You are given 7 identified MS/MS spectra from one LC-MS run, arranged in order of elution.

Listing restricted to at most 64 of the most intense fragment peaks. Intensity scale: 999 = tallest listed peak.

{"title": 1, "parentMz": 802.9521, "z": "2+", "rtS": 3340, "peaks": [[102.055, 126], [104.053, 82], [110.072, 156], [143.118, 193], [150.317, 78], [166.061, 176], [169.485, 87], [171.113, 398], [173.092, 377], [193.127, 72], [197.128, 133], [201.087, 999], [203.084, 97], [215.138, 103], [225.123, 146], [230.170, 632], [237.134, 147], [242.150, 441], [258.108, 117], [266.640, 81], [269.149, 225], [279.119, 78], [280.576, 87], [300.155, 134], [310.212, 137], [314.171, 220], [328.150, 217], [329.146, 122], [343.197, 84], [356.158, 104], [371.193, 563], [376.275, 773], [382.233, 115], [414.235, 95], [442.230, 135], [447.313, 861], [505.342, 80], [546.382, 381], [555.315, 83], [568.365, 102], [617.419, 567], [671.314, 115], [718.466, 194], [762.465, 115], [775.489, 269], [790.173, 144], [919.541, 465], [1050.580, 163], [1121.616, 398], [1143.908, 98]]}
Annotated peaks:
  102.055 E immonium
  104.053 M immonium
  143.118 internal-IG-CO
  171.113 internal-IG
  173.092 a(2)
  201.087 b(2)
  203.084 internal-AM
  230.170 intact tag
  242.150 internal-GIA
  300.155 internal-EIG
  314.171 b(3)
  343.197 a(4)
  371.193 b(4)
  376.275 y(1)
  447.313 y(2)
  546.382 y(3)
  555.315 b(6)
  617.419 y(4)
  718.466 y(5)
  775.489 y(6)
  919.541 y(8)
  1050.580 y(9)
  1121.616 y(10)
Proposed peptide: AEIGIAMGSGTAVAK[TMT6plex]
Confidence in the match: very high
PTMs: a TMT 6/10/11-plex tag on K15; Precursor mass error: +5.6 ppm; Neutral mass: 1603.890 Da

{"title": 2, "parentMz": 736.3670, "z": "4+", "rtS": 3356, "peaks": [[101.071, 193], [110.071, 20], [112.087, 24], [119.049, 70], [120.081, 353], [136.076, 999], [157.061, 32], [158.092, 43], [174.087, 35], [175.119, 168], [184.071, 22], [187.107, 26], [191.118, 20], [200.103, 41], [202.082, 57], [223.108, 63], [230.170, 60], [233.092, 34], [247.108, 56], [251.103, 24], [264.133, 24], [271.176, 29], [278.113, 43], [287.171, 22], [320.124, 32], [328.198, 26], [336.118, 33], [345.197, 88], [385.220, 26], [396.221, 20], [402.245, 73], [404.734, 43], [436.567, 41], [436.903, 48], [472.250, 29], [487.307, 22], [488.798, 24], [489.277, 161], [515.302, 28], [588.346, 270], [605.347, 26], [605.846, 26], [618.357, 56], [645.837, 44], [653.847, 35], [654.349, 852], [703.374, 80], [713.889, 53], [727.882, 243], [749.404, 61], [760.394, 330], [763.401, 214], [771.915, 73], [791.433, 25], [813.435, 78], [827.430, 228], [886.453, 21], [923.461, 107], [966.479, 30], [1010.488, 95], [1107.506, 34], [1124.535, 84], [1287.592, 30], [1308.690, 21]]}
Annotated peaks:
  101.071 Q immonium
  110.071 H immonium
  112.087 R-NH3 immonium
  120.081 F immonium
  136.076 Y immonium
  158.092 y(1)-NH3
  174.087 internal-NS-CO
  175.119 y(1)
  184.071 internal-NS-H2O
  187.107 internal-VS
  200.103 internal-AQ
  202.082 internal-NS
  223.108 internal-SY-CO
  230.170 intact tag
  233.092 internal-SY-H2O
  251.103 internal-SY
  271.176 y(2)-NH3
  278.113 internal-YN
  328.198 y(3)-NH3
  336.118 internal-YGD
  345.197 b(1)
  385.220 y(4)-NH3
  396.221 b(5)-NH3 2+
  402.245 y(4)
  404.734 b(5) 2+
  436.567 b(10) 3+
  436.903 b(10) 3+ 13C
  472.250 y(5)-NH3
  487.307 a(3)
  489.277 y(5)
  515.302 b(3)
  588.346 y(6)
  645.837 b(10)-NH3 2+
  654.349 b(10) 2+
  703.374 y(7)
  727.882 b(11) 2+
  760.394 y(8)
  763.401 b(12) 2+
  791.433 b(5)-NH3
  827.430 b(13) 2+
  923.461 y(9)
  1010.488 y(10)
  1107.506 y(11)-NH3
  1124.535 y(11)
  1287.592 y(12)
Proposed peptide: [TMT6plex]-N[Deamidated]GLHRPVSTDFAQYNSYGDVSGGIR picked at isotope +2
Confidence in the match: high
PTMs: a TMT 6/10/11-plex tag on the N-terminus and deamidation on N1; Neutral mass: 2941.439 Da (M+2 peak)

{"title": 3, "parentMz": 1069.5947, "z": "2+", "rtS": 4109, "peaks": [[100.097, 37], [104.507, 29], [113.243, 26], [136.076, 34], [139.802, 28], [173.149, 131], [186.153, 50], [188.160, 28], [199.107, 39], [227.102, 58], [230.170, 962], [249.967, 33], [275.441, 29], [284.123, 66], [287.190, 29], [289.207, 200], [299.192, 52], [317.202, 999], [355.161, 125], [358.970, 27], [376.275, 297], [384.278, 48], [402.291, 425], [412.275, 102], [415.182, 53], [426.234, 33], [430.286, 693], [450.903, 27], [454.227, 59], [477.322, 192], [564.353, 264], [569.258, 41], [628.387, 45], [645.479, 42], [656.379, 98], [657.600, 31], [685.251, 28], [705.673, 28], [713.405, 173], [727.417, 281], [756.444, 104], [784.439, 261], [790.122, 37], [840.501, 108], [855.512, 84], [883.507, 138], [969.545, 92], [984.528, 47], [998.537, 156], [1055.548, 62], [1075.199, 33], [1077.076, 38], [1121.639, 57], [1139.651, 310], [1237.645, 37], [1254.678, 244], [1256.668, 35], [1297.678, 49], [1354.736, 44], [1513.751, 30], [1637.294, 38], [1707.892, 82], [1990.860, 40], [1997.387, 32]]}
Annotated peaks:
  136.076 Y immonium
  199.107 internal-PE-CO
  227.102 internal-PE
  230.170 intact tag
  284.123 internal-PEG
  289.207 a(1)
  317.202 b(1)
  355.161 internal-PEGA
  376.275 y(1)
  402.291 a(2)
  412.275 b(2)-H2O
  415.182 internal-N[Deamidated]GIE
  430.286 b(2)
  454.227 internal-PEGAV
  477.322 y(2)
  564.353 y(3)
  569.258 internal-PEGAVN[Deamidated]
  628.387 a(4)
  656.379 b(4)
  713.405 b(5)
  727.417 y(4)
  756.444 a(6)
  784.439 b(6)
  840.501 y(5)
  855.512 a(7)
  883.507 b(7)
  969.545 y(6)
  998.537 b(8)
  1055.548 b(9)
  1121.639 y(8)-H2O
  1139.651 y(8)
  1237.645 y(9)-NH3
  1254.678 y(9)
  1297.678 b(11)
  1707.892 y(14)
Proposed peptide: [TMT6plex]-SLPEGAVN[Deamidated]GIEIYSTK[TMT6plex] picked at isotope +1
Confidence in the match: high
PTMs: a TMT 6/10/11-plex tag on the N-terminus, deamidation on N8 and a TMT 6/10/11-plex tag on K16; Neutral mass: 2137.175 Da (M+1 peak)

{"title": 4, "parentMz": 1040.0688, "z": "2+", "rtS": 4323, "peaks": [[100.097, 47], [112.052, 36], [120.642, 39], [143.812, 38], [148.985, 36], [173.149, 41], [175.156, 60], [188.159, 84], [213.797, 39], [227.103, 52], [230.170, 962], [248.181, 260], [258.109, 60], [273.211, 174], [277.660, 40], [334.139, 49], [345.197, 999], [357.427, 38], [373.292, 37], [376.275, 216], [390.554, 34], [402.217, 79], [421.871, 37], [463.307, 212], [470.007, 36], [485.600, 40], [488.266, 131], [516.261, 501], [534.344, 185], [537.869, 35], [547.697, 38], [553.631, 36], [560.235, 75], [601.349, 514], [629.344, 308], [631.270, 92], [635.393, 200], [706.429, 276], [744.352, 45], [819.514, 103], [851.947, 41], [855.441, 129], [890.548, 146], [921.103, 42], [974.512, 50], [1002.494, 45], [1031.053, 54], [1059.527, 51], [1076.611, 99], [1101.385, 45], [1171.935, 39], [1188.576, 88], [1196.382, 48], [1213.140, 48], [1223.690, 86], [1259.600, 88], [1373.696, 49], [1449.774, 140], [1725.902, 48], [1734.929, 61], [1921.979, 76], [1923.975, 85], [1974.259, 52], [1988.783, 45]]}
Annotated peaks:
  227.103 internal-PE
  230.170 intact tag
  258.109 internal-GEA
  334.139 internal-EFG
  345.197 b(1)
  376.275 y(1)
  402.217 b(2)
  463.307 y(2)
  488.266 a(3)
  516.261 b(3)
  534.344 y(3)
  560.235 internal-PEFGE
  601.349 a(4)
  629.344 b(4)
  631.270 internal-PEFGEA
  635.393 y(4)
  706.429 y(5)
  819.514 y(6)
  855.441 b(6)
  890.548 y(7)
  1031.053 precursor-NH3 2+
  1059.527 b(8)
  1076.611 y(9)
  1188.576 b(9)
  1223.690 y(10)
  1259.600 b(10)
  1449.774 y(12)
Proposed peptide: [TMT6plex]-N[Deamidated]GNLPEFGEAIATASK[TMT6plex] picked at isotope +1
Confidence in the match: high
PTMs: a TMT 6/10/11-plex tag on the N-terminus, deamidation on N1 and a TMT 6/10/11-plex tag on K16; Neutral mass: 2078.123 Da (M+1 peak)

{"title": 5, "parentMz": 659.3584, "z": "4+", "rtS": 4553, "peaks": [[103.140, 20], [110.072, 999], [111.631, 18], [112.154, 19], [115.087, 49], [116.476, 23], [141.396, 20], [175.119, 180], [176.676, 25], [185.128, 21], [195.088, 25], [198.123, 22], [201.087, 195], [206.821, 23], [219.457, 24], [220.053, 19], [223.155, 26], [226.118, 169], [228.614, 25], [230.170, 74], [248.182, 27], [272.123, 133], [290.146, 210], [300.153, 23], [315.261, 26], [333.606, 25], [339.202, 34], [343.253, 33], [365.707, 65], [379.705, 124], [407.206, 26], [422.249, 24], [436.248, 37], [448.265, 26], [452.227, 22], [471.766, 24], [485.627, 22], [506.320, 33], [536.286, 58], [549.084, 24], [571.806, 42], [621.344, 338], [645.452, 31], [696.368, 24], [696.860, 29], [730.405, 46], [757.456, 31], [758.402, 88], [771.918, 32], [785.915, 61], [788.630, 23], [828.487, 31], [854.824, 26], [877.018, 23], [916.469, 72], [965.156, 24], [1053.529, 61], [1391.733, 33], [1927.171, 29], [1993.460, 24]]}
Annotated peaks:
  110.072 H immonium
  175.119 y(1)
  185.128 internal-IA
  195.088 internal-HG
  198.123 internal-PQ-CO
  201.087 internal-AE
  226.118 internal-PQ
  230.170 intact tag
  272.123 internal-AEA
  290.146 y(2)
  300.153 internal-EAV
  315.261 a(1)
  339.202 internal-PQL
  343.253 b(1)
  365.707 y(6) 2+
  379.705 b(4) 2+
  436.248 b(5) 2+
  471.766 b(6) 2+
  506.320 b(2)
  536.286 b(7) 2+
  571.806 b(8) 2+
  621.344 b(3)
  696.368 y(12) 2+
  730.405 y(6)
  758.402 b(4)
  916.469 y(8)
  1053.529 y(9)
  1391.733 y(12)
Proposed peptide: [TMT6plex]-LYDHIAEAVPQLHGELVLDDR picked at isotope +2
Confidence in the match: very high
PTMs: a TMT 6/10/11-plex tag on the N-terminus; Neutral mass: 2633.404 Da (M+2 peak)

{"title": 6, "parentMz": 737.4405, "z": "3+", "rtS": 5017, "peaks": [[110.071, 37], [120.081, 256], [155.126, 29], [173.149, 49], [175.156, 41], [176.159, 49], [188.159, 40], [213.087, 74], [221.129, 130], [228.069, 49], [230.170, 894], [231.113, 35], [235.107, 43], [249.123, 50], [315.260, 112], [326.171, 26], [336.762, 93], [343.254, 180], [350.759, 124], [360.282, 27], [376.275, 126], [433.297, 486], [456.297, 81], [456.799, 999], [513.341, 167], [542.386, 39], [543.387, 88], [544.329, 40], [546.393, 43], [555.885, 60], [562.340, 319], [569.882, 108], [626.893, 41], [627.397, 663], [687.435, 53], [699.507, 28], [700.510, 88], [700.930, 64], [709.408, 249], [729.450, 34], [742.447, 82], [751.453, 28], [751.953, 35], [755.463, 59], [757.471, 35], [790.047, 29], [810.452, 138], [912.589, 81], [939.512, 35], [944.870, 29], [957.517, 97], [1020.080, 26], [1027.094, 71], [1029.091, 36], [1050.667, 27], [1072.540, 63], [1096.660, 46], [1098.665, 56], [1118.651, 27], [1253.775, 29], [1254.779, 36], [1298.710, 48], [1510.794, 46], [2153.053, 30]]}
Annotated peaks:
  120.081 F immonium
  213.087 internal-PD
  221.129 internal-FT-CO
  230.170 intact tag
  231.113 internal-FT-H2O
  249.123 internal-FT
  315.260 a(1)
  326.171 internal-PDL
  343.254 b(1)
  350.759 b(2) 2+
  376.275 y(1)
  433.297 y(2)
  456.799 b(4) 2+
  513.341 b(5) 2+
  544.329 y(3)-H2O
  562.340 y(3)
  569.882 b(6) 2+
  627.397 b(7) 2+
  700.510 b(2)
  700.930 b(8) 2+
  709.408 y(4)
  742.447 b(9)-H2O 2+
  751.453 b(9) 2+
  751.953 b(9) 2+ 13C
  810.452 y(5)
  912.589 b(4)
  939.512 y(6)-H2O
  957.517 y(6)
  1072.540 y(7)
  1253.775 b(7)
  1254.779 b(7) 13C
  1298.710 y(9)
  1510.794 y(11)
Proposed peptide: [TMT6plex]-LK[TMT6plex]PDLLDFTFEGK[TMT6plex]
Confidence in the match: very high
PTMs: a TMT 6/10/11-plex tag on the N-terminus, a TMT 6/10/11-plex tag on K2 and a TMT 6/10/11-plex tag on K13; Precursor mass error: +1.3 ppm; Neutral mass: 2209.300 Da

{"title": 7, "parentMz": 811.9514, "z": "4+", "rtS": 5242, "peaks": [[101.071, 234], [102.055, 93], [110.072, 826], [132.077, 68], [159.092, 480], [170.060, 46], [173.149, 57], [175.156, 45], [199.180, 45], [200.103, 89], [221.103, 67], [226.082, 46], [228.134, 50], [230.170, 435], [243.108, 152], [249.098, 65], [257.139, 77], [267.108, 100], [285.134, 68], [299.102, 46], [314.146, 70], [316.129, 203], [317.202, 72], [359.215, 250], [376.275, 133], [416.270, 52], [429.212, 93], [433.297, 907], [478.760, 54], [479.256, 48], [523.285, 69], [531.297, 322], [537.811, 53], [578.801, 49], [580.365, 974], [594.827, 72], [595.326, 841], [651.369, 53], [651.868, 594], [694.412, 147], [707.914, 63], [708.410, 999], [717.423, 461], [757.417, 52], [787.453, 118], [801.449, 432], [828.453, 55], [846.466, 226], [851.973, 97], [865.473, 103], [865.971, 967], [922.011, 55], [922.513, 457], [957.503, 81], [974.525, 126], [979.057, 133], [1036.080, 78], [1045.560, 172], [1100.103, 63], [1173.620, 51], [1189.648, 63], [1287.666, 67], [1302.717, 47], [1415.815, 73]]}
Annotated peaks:
  101.071 Q immonium
  102.055 E immonium
  110.072 H immonium
  159.092 W immonium
  200.103 internal-QA
  228.134 internal-LN
  230.170 intact tag
  243.108 internal-NQ
  249.098 internal-EH-H2O
  257.139 internal-HF-CO
  267.108 internal-EH
  285.134 internal-HF
  314.146 internal-NQA
  316.129 internal-WE
  317.202 b(1)
  359.215 y(4) 2+
  376.275 y(1)
  416.270 b(2)
  429.212 internal-IWE
  433.297 y(2)
  478.760 y(6)-H2O 2+
  479.256 y(6)-NH3 2+
  523.285 y(7) 2+
  531.297 b(3)
  537.811 b(6) 2+
  578.801 y(8)-NH3 2+
  580.365 y(3)
  595.326 b(7) 2+
  651.868 b(8) 2+
  708.410 b(9) 2+
  717.423 y(4)
  757.417 y(11) 2+
  801.449 b(10) 2+
  828.453 y(5)-H2O
  846.466 y(5)
  865.971 b(11) 2+
  922.513 b(12) 2+
  957.503 y(6)-NH3
  974.525 y(6)
  979.057 b(13) 2+
  1036.080 b(14) 2+
  1045.560 y(7)
  1100.103 b(15) 2+
  1173.620 y(8)
  1189.648 b(7)
  1287.666 y(9)
  1415.815 b(9)
Proposed peptide: [TMT6plex]-SVDGK[TMT6plex]EDLIWELLNQAQEHFGK[TMT6plex] picked at isotope +1
Confidence in the match: very high
PTMs: a TMT 6/10/11-plex tag on the N-terminus, a TMT 6/10/11-plex tag on K5 and a TMT 6/10/11-plex tag on K22; Neutral mass: 3243.776 Da (M+1 peak)

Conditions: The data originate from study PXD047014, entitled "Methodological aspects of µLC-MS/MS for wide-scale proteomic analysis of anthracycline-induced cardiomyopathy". This one is from Oryctolagus cuniculus. The study tests whether microflow LC-MS/MS can replace nanoflow LC-MS/MS for deep TMT-based proteomics, applied to rabbit left ventricular myocardium from severe daunorubicin-induced cardiomyopathy. Three daunorubicin-treated and three saline control rabbits were TMT-labelled, pooled, and analysed after 1D or 2D (high-pH fractionation) separation. LV myocardium lysed in SDC/urea, TCEP/MMTS, acetone precipitation, Lys-C/trypsin digestion, TMT 10-plex labelling and pooling, high-pH reversed-phase fractionation, microflow (HALO C18, 1 mm) or nanoflow LC on Q Exactive Plus, positive mode MS2. The sample: strain: New Zealand White; material: left ventricular myocardium; tmt channels: daunorubicin-treated and saline control, 3 animals each. Digestion: trypsin. MS2 fragmentation method: HCD.